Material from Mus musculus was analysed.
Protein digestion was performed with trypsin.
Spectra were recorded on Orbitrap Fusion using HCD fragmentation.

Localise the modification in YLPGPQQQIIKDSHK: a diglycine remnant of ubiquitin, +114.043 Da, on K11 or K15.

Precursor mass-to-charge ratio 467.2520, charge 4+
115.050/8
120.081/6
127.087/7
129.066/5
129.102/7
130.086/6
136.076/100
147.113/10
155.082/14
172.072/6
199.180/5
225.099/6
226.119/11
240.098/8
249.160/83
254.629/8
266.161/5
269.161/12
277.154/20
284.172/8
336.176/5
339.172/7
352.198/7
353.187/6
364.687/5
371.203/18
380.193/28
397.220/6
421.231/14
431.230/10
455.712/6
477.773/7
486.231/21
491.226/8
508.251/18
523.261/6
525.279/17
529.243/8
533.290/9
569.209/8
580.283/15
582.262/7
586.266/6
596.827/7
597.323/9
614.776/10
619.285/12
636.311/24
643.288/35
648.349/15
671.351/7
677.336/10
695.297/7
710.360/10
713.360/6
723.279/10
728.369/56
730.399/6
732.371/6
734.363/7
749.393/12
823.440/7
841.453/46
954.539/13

site: K11 | peptide: YLPGPQQQIIK[GG]DSHK. K11 fits y1 at 147.113, y3 at 371.203 and y4 at 486.231; the alternative, K15, fails to.

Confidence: very high, 99%
Labelled peaks: 147.113 is y1, 284.172 is y2, 371.203 is y3, 486.231 is y4, 728.369 is y5, 364.687 is y5²⁺, 841.453 is y6, 421.231 is y6²⁺, 954.539 is y7, 477.773 is y7²⁺, 277.154 is b2, 431.230 is b4, 129.102 is y1-H2O, 130.086 is y1-NH3, 266.161 is y2-H2O, 710.360 is y5-H2O, 823.440 is y6-H2O, 533.290 is y8-NH3²⁺, 596.827 is y9-H2O²⁺, 597.323 is y9-NH3²⁺, 249.160 is a2, 127.087 is int(PG-CO), 155.082 is int(PG), 225.099 is int(SH), 226.119 is int(PQ), 380.193 is int(PGPQ), 508.251 is int(PGPQQ), 582.262 is int(K[GG]DSH), 636.311 is int(PGPQQQ), 136.076 is immonium Y